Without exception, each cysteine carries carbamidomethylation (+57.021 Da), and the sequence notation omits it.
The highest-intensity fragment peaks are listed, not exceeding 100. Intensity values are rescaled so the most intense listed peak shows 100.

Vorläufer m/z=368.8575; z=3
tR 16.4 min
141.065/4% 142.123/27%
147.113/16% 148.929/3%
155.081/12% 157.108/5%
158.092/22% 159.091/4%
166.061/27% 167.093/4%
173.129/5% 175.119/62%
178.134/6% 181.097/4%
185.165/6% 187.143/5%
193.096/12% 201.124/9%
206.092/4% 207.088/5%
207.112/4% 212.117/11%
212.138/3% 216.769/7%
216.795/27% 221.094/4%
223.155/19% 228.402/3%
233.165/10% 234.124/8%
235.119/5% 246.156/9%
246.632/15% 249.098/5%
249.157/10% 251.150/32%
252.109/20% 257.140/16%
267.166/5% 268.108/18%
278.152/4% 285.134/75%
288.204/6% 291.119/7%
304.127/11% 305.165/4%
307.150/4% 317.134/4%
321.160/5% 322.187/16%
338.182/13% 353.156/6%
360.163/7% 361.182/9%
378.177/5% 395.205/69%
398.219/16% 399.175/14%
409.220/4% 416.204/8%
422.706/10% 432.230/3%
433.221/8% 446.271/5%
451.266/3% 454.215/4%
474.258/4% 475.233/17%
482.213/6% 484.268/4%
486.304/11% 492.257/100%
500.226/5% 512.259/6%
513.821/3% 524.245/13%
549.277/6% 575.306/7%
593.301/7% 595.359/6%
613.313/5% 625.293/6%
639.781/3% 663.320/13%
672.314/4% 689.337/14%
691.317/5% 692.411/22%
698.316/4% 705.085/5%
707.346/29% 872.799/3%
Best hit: LFHNTPGYR
Match confidence: 99%
Modifications: none; Elemental formula: C51H73N15O13; Monoisotopic mass: 1103.5512 Da; Precursor error: -0.5 ppm; Bonds covered: 7 of 8; Protein match: Transducin beta-like protein 2 (TBL2, Q0P5H6); Protein positions: 397-405; Protein's organism: Bos taurus; Observed mass: 1103.551 Da
Fragment assignments: 157.108 y1-H2O | 158.092 y1-NH3 | 175.119 y1 | 233.165 a2 | 246.632 y4^2+ | 321.160 y2-NH3 | 338.182 y2 | 353.156 int(HNT) | 378.177 y3-NH3 | 395.205 y3 | 398.219 b3 | 399.175 int(FHN) | 422.706 y7^2+ | 475.233 y4-NH3 | 484.268 a4 | 492.257 y4 | 500.226 int(FHNT) | 512.259 b4 | 593.301 y5 | 613.313 b5 | 689.337 y6-H2O | 707.346 y6

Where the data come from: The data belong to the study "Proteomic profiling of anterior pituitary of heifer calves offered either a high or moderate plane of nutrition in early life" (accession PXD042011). Sample: Bos taurus. Sample details: material: anterior pituitary; time: 21 weeks of age. Digestion: trypsin. Precursors were fragmented using HCD; instrument: Q Exactive HF.